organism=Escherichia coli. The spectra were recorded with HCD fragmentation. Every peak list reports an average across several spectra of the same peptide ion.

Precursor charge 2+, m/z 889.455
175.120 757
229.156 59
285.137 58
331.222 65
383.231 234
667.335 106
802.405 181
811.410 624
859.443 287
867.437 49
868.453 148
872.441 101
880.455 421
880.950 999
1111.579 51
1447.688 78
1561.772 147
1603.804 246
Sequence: RHPFEGVLHNMERR
Confidence: 90%
Modified residues: none | Chemical formula: C76H120N28O20S | Monoisotopic mass: 1776.8954 Da | Matched intensity: 76% | Bond coverage: 4 of 13 | Protein match: UvrABC system protein A (uvrA, P0A698) | Residues: 371-384 | Organism: Escherichia coli
Assignments: 175.120 = y1, 331.222 = y2, 667.335 = b5, 802.405 = b13(2+), 811.410 = y13(2+), 880.455 = precursor-H2O(2+), 880.950 = precursor-NH3(2+), 1111.579 = y9, 1447.688 = b12, 1603.804 = b13